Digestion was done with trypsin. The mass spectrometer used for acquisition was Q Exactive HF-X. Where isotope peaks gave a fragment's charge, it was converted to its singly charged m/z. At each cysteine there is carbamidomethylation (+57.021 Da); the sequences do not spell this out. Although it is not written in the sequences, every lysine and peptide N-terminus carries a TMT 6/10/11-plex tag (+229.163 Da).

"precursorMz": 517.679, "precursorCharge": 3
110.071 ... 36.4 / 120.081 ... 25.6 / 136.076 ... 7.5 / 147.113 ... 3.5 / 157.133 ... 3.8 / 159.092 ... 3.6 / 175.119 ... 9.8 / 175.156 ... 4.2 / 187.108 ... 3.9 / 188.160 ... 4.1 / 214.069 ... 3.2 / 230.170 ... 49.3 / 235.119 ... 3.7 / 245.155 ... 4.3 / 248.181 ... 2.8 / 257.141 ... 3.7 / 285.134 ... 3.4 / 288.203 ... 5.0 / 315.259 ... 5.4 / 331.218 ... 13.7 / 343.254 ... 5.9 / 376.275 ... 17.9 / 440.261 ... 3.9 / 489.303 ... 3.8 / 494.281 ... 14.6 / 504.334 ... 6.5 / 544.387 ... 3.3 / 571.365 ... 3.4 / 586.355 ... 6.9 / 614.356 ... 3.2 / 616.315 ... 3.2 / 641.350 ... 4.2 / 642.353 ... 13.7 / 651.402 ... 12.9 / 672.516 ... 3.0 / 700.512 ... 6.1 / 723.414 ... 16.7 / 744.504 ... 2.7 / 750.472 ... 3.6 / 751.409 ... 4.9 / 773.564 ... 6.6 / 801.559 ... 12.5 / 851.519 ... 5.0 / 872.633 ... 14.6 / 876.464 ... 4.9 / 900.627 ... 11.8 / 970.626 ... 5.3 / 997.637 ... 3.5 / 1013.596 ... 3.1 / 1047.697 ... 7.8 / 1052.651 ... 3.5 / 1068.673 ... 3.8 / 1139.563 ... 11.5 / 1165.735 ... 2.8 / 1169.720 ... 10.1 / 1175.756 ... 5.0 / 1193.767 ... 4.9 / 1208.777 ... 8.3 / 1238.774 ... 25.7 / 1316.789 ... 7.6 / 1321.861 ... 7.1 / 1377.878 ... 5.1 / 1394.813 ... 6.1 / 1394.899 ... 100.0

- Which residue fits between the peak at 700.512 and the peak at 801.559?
  The gap comes to 101.047. The residue that fits is threonine (T), residue mass 101.048.

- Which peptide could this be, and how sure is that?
  * LKTVFQK: 99%

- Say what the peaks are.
  230.170 -> tag ion, 120.081 -> immonium F, 376.275 -> y1, 872.633 -> a4, 651.402 -> y3, 801.559 -> b3, 900.627 -> b4, 1208.777 -> y6, 1047.697 -> b5, 773.564 -> a3, 504.334 -> y2, 700.512 -> b2, 343.254 -> b1, 315.259 -> a1, 1175.756 -> b6, 851.519 -> y5, 750.472 -> y4, 672.516 -> a2